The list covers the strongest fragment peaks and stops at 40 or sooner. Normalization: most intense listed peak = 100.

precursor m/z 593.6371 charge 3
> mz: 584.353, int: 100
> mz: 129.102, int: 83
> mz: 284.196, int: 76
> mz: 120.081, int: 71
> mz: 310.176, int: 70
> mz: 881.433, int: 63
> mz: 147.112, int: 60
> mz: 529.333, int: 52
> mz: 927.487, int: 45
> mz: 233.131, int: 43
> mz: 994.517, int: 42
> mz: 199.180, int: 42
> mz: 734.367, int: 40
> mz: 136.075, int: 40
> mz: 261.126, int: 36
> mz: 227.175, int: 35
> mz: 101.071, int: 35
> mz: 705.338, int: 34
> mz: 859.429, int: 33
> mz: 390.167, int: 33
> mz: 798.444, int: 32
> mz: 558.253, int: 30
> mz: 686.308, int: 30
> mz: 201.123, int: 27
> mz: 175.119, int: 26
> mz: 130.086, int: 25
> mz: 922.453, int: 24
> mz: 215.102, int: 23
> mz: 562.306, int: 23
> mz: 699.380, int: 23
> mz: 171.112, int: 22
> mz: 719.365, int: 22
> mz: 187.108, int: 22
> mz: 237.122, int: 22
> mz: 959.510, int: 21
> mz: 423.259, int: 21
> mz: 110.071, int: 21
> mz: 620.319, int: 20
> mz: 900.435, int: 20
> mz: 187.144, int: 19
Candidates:
  VDGASQQVLFNDSALSK (confident)
Modifications: none; Monoisotopic mass: 1777.8846 Da; Precursor mass error: +2.7 ppm; Backbone bonds with an ion: 8 of 16; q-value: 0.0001; Protein's organism: Vibrio cholerae
Assigned peaks:
> mz: 584.353, int: 100 "n/a"
> mz: 129.102, int: 83 "y_1-H2O"
> mz: 284.196, int: 76 "n/a"
> mz: 120.081, int: 71 "immonium F"
> mz: 310.176, int: 70 "n/a"
> mz: 881.433, int: 63 "y_8"
> mz: 147.112, int: 60 "y_1"
> mz: 529.333, int: 52 "n/a"
> mz: 927.487, int: 45 "n/a"
> mz: 233.131, int: 43 "n/a"
> mz: 994.517, int: 42 "y_9"
> mz: 199.180, int: 42 "n/a"
> mz: 734.367, int: 40 "y_7"
> mz: 136.075, int: 40 "n/a"
> mz: 261.126, int: 36 "n/a"
> mz: 227.175, int: 35 "n/a"
> mz: 101.071, int: 35 "immonium Q"
> mz: 705.338, int: 34 "n/a"
> mz: 859.429, int: 33 "n/a"
> mz: 390.167, int: 33 "n/a"
> mz: 798.444, int: 32 "n/a"
> mz: 558.253, int: 30 "b_6"
> mz: 686.308, int: 30 "b_7"
> mz: 201.123, int: 27 "y_4-NH3 2+"
> mz: 175.119, int: 26 "n/a"
> mz: 130.086, int: 25 "y_1-NH3"
> mz: 922.453, int: 24 "n/a"
> mz: 215.102, int: 23 "b_2"
> mz: 562.306, int: 23 "n/a"
> mz: 699.380, int: 23 "n/a"
> mz: 171.112, int: 22 "n/a"
> mz: 719.365, int: 22 "n/a"
> mz: 187.108, int: 22 "a_2"
> mz: 237.122, int: 22 "n/a"
> mz: 959.510, int: 21 "n/a"
> mz: 423.259, int: 21 "n/a"
> mz: 110.071, int: 21 "n/a"
> mz: 620.319, int: 20 "y_6"
> mz: 900.435, int: 20 "n/a"
> mz: 187.144, int: 19 "n/a"

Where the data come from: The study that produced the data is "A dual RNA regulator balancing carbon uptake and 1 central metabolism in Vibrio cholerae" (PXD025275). The sample derives from Vibrio cholerae O1 biovar El Tor str. N16961. Sample conditions: material: cell lysate immunoprecipitate; genotype: wild type with empty vector control; treatment: anti-FLAG pull-down; medium: LB; time: mid-log phase. Enzymatic digestion was performed using trypsin. Precursors were fragmented using HCD; instrument: Q Exactive Plus.